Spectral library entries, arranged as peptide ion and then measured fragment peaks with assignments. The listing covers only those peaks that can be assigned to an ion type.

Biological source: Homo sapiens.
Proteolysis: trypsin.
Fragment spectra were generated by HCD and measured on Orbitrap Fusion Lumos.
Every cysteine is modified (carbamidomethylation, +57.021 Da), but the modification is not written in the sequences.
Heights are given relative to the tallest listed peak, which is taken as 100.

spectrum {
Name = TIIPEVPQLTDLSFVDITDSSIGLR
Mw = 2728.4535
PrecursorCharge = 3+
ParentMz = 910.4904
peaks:
120.081 (I=28) <imm F>
175.119 (I=14) <y1>
187.144 (I=43) <a2>
201.123 (I=8) <int(LS)>
215.139 (I=70) <b2>
226.118 (I=12) <int(PQ)>
227.102 (I=21) <int(PE)>
326.171 (I=34) <int(PEV)>
328.223 (I=20) <b3>
339.202 (I=10) <int(PQL)>
345.224 (I=18) <y3>
440.251 (I=9) <int(PQLT)>
545.341 (I=13) <y5>
555.278 (I=23) <int(PQLTD)>
632.373 (I=49) <y6>
653.387 (I=22) <b6>
664.367 (I=11) <int(PEVPQL)>
668.362 (I=12) <int(PQLTDL)>
747.399 (I=55) <y7>
848.447 (I=100) <y8>
961.531 (I=32) <y9>
1039.044 (I=9) <y19^2>
1076.558 (I=84) <y10>
1175.627 (I=43) <y11>
1322.696 (I=16) <y12>
1389.762 (I=9) <b13-H2O>
1390.762 (I=10) <b13-H2O 13C>
1391.756 (I=10) <b13-H2O 13C2>
1409.727 (I=20) <y13>
}
Reliability: near certain, 99%